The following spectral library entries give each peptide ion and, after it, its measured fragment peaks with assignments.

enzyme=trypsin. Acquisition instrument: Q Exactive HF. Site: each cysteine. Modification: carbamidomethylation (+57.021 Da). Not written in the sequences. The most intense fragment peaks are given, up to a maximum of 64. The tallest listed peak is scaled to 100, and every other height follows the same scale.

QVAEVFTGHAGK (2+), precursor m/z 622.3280
[200.140, 100] = a2, [183.113, 60], [717.369, 51] = y7, [201.087, 51] = internal-AE
[1016.517, 49] = y10, [182.129, 46], [816.439, 32] = y8, [228.135, 30] = b2
[613.320, 29] = p-H2O^2, [570.301, 28] = y6, [210.124, 26] = b2-H2O, [110.072, 26] = immonium H
[282.145, 25] = b3-NH3, [102.056, 25] = immonium E, [275.172, 22] = y3, [469.253, 21] = y5
[411.188, 20] = b4-NH3, [945.480, 18] = y9, [129.103, 17] = y1-H2O, [101.071, 15] = a1
[204.135, 14] = y2, [412.235, 13] = y4, [410.204, 13] = b4-H2O, [211.109, 12] = b2-NH3
[281.161, 12] = b3-H2O, [742.353, 11], [86.097, 11], [814.404, 10] = b8-H2O
[147.113, 9] = y1, [300.155, 9] = internal-VAE, [813.394, 9], [299.173, 9] = b3
[254.150, 9], [476.239, 9] = b9-H2O^2, [155.118, 9], [514.238, 8]
[714.358, 8], [173.092, 7] = internal-AE-CO, [367.173, 7] = internal-TGHA, [120.081, 7] = immonium F
[509.274, 6] = b5-H2O, [486.242, 6], [415.210, 6], [462.242, 6]
[571.313, 6], [136.076, 6], [209.104, 6] = internal-HA, [699.364, 6] = y7-H2O
[266.125, 6] = internal-GHA, [383.194, 5], [167.093, 5], [296.136, 5] = internal-TGH
[428.216, 5] = b4, [927.477, 5] = y9-H2O, [443.205, 5] = internal-FTGH, [604.319, 5]
[175.120, 5], [998.513, 5] = y10-H2O, [130.087, 5] = y1-NH3, [201.124, 5]
[798.422, 4] = y8-H2O, [510.259, 4] = b5-NH3, [129.066, 4] = internal-AG, [464.241, 4] = y9-H2O^2
Probability correct: 0.99

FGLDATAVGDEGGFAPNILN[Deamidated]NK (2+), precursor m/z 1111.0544
[813.449, 100] = y7, [1446.689, 82] = y14, [376.183, 58] = y3, [261.156, 56] = y2
[489.267, 40] = y4, [553.299, 39] = internal-PNILN[Deamidated], [884.488, 34] = y8, [433.208, 31] = b4
[325.188, 27] = internal-PNI, [1545.755, 27] = y15, [587.285, 26] = b6-H2O, [685.388, 26]
[226.119, 24], [326.172, 23], [658.325, 23] = b7-H2O, [1274.641, 19] = y12
[204.088, 19], [796.422, 19] = y7-NH3, [212.103, 18] = internal-PN, [1718.830, 17]
[341.146, 16], [171.113, 16] = internal-GL, [175.119, 16], [459.226, 15]
[1145.598, 15] = y11, [504.243, 15] = b5, [186.076, 15], [357.179, 15] = internal-GLDA
[359.158, 15] = y3-NH3, [286.140, 15] = internal-GLD, [427.223, 15], [965.485, 14]
[1093.567, 14], [1429.658, 14] = y14-NH3, [440.216, 14], [228.134, 14] = internal-NI
[653.316, 13], [1616.801, 13] = y16, [676.333, 13] = b7, [795.438, 13]
[1389.655, 12] = y13, [752.382, 12], [159.092, 12], [391.163, 12] = internal-EGGF
[529.262, 12], [211.145, 11], [733.317, 11], [183.150, 11]
[240.135, 11], [556.304, 11], [640.316, 11], [490.264, 10]
[244.129, 10] = y2-NH3, [297.192, 10], [168.066, 10], [894.457, 10]
[1275.620, 10], [958.431, 10], [1014.529, 10] = y9-NH3, [1286.601, 10]
[261.130, 10], [155.081, 10], [812.469, 9], [242.150, 9]
Probability correct: 0.95